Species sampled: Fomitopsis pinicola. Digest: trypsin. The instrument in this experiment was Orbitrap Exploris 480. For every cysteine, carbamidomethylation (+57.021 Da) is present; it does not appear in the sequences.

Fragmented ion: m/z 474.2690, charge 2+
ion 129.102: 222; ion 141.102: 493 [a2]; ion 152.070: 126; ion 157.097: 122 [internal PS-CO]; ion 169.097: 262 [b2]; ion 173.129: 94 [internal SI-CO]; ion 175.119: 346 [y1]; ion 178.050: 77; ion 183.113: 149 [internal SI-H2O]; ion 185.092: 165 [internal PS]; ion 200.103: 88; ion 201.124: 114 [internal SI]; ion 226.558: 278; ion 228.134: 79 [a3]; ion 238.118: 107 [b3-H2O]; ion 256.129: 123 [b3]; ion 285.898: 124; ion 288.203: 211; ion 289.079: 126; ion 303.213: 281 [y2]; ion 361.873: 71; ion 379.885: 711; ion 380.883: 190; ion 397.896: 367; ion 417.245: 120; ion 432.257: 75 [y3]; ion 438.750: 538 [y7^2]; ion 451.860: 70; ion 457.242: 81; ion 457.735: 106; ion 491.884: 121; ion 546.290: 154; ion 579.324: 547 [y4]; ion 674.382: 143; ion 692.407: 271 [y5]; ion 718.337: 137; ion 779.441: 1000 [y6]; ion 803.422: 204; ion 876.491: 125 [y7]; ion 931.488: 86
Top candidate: APSIFEKR
Assignment confidence: 99%
Next best: none
Monoisotopic mass: 946.5236 Da; Error: -0.2 ppm; Bonds covered: 7 of 7; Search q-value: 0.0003; Observed mass: 946.523 Da